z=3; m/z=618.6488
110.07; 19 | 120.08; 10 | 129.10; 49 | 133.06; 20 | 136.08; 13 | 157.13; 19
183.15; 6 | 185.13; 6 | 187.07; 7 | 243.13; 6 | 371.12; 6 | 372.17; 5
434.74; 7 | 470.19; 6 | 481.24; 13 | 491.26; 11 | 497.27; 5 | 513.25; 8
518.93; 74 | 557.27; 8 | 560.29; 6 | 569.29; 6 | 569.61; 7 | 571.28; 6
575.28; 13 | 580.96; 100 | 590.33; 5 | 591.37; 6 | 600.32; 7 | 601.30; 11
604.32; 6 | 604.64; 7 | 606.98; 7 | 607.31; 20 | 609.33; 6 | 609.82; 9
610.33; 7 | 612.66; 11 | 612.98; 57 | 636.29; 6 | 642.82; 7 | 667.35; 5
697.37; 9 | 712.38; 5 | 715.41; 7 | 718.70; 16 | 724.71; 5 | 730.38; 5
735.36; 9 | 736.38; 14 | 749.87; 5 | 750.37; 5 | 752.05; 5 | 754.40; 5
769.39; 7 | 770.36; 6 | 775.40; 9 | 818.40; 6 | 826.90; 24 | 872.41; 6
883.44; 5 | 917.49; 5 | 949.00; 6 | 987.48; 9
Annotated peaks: imm H (110.07); a2+ (157.13); b2+ (185.13); b8++ (434.74); y13+++ (518.93); y14+++ (557.27); b10++ (560.29); y10++ (607.31); b11++ (609.82); precursor-H2O+++ (612.66); precursor-NH3+++ (612.98); y5+ (636.29); y11++ (642.82); b7+ (712.38); y6+ (735.36); b13-NH3++ (736.38); y13-NH3++ (769.39); y14-NH3++ (826.90); y7+ (872.41); y15-NH3++ (883.44)
Peptide call: ALDNRAARNHVNRMCL 99%
Modifications: none | Calculated monoisotopic mass: 1852.9261 Da | Intensity explained: 41% | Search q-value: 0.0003 | Organism: Homo sapiens

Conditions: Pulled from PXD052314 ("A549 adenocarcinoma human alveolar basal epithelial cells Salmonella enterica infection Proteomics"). Species listed for the study: Escherichia coli and Homo sapiens. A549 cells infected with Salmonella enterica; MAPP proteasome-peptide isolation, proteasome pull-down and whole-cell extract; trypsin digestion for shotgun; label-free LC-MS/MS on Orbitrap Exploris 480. Enzyme field: none; sample not digested. Acquisition details: instrument Orbitrap Exploris 480, fragmentation HCD.